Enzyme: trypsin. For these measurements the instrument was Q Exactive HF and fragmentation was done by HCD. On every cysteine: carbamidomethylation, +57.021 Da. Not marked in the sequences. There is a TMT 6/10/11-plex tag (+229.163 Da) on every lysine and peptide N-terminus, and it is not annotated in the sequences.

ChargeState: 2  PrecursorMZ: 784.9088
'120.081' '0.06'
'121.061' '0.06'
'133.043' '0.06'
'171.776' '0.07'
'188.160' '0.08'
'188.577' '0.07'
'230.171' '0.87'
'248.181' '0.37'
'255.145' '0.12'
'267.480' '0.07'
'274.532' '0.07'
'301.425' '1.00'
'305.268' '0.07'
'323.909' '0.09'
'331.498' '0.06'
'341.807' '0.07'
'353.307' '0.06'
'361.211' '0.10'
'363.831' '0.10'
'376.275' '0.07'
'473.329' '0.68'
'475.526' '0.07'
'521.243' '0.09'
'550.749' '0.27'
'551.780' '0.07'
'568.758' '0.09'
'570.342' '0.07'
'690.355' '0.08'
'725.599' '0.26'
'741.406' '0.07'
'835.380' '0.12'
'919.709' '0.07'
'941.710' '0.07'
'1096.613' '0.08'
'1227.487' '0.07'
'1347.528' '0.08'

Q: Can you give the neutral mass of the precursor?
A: 1567.803 Da, which is the difference m/z − 1.00728 multiplied by 2.

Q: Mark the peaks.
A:
ion	m/z
imm F	120.081
imm C(cam)	133.043
cleaved tag	230.171
b1	361.211
y1	376.275
y2	473.329
b2	521.243
y3-NH3	570.342
b4	835.380

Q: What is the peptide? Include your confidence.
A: MCWQFNPK (very strong)

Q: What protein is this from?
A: Insulin receptor (Insr, P15208), residues 1261 to 1268.

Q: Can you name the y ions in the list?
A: y1 and y2.

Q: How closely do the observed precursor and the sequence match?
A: theoretical_mz=784.9095; error=-0.9 ppm.

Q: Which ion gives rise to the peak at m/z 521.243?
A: Assignment for m/z 521.243: b2, i.e. the first 2 residues (MC), charge 1+.